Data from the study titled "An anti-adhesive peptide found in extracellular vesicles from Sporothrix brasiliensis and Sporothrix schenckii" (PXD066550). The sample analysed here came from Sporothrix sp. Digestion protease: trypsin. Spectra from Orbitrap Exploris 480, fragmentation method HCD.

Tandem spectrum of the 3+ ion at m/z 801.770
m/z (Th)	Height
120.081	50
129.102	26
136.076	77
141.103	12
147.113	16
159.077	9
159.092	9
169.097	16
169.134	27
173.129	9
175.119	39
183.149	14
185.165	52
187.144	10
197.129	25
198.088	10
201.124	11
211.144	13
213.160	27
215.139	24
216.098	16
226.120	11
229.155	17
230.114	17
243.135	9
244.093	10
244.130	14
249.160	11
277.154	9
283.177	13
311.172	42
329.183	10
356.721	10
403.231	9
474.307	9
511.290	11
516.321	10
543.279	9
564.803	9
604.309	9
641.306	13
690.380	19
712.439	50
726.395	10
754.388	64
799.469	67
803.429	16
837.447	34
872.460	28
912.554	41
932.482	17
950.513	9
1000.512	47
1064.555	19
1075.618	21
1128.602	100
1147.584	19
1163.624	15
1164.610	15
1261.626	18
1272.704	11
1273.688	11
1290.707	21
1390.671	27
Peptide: GGTITVSNIGNVGGTYLSPVIVER (fairly high, 90%)
Theoretical neutral mass: 2402.2805 Da | Backbone bonds with an ion: 9 of 23 | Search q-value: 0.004 | Cleavage: one end was not made by the enzyme
Ions assigned: Y immonium at 136.076, y1 at 175.119, b3-H2O at 198.088, b3 at 216.098, b4-H2O at 311.172, b4 at 329.183, y6++ at 356.721, y3 at 403.231, b6-H2O at 511.290, y6 at 712.439, y7 at 799.469, y8 at 912.554, y9 at 1075.618, y12-H2O at 1272.704, y12-NH3 at 1273.688, y12 at 1290.707